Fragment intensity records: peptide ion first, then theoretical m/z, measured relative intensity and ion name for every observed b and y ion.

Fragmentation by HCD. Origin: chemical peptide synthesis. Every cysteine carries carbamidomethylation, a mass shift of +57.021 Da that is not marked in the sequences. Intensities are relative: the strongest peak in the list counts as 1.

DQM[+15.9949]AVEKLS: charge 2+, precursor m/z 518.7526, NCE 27
106.0499 [0.230] [y1]
219.1339 [0.320] [y2]
244.0928 [1.000] [b2]
347.2289 [0.370] [y3]
391.1282 [0.500] [b3]
397.2098 [0.210] [y7++]
409.6893 [0.360] [b7++]
461.2391 [0.150] [y8++]
462.1653 [0.450] [b4]
466.2313 [0.360] [b8++]
476.2715 [0.490] [y4]
561.2337 [0.550] [b5]
575.3399 [0.370] [y5]
646.3770 [0.660] [y6]
690.2763 [0.550] [b6]
793.4124 [0.890] [y7]
818.3713 [0.340] [b7]
931.4553 [0.250] [b8]

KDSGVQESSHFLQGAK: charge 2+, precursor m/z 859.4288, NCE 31
147.1128 [0.220] [y1]
218.1499 [0.060] [y2]
244.1292 [0.400] [b2]
275.1714 [1.000] [y3]
331.1612 [0.260] [b3]
403.2299 [0.560] [y4]
487.2511 [0.640] [b5]
516.3140 [0.600] [y5]
528.2413 [0.280] [b10++]
601.7755 [0.260] [b11++]
615.3097 [0.110] [b6]
616.3069 [0.110] [y11++]
658.3175 [0.270] [b12++]
663.3824 [0.500] [y6]
665.8411 [0.080] [y12++]
694.3519 [0.100] [y13++]
722.3468 [0.250] [b13++]
737.8679 [0.710] [y14++]
744.3522 [0.210] [b7]
750.8575 [0.320] [b14++]
786.3761 [0.360] [b15++]
795.3813 [0.610] [y15++]
800.4413 [0.320] [y7]
831.3843 [0.130] [b8]
887.4734 [0.340] [y8]
918.4163 [0.090] [b9]
974.5054 [0.780] [y9]
1055.4752 [0.370] [b10]
1103.5480 [0.520] [y10]
1202.5437 [0.310] [b11]
1231.6066 [0.850] [y11]
1315.6277 [0.300] [b12]
1443.6863 [0.250] [b13]
1589.7554 [0.080] [y15]

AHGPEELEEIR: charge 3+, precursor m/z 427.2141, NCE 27
175.1190 [0.170] [y1]
209.1033 [0.110] [b2]
246.6137 [0.020] [b5++]
266.1248 [0.070] [b3]
273.6477 [0.010] [y4++]
288.2030 [0.310] [y2]
311.1350 [0.040] [b6++]
330.1898 [0.060] [y5++]
367.6770 [0.030] [b7++]
417.2456 [0.490] [y3]
492.2201 [0.210] [b5]
546.2882 [1.000] [y4]
621.2627 [0.720] [b6]
659.3723 [0.250] [y5]
734.3468 [0.150] [b7]
788.4149 [0.040] [y6]
863.3893 [0.020] [b8]

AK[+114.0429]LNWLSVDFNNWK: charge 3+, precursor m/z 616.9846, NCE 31
147.1128 [0.090] [y1]
314.1823 [0.070] [b2]
333.1921 [0.050] [y2]
364.1979 [0.050] [b5++]
420.7400 [0.030] [b6++]
427.2664 [0.050] [b3]
447.2350 [0.060] [y3]
461.7245 [0.020] [y7++]
464.2560 [0.100] [b7++]
541.3093 [0.110] [b4]
561.2780 [0.110] [y4]
708.3464 [0.290] [y5]
727.3886 [0.820] [b5]
823.3734 [0.670] [y6]
840.4727 [0.140] [b6]
922.4418 [0.250] [y7]
927.5047 [0.070] [b7]
1009.4738 [1.000] [y8]
1122.5579 [0.040] [y9]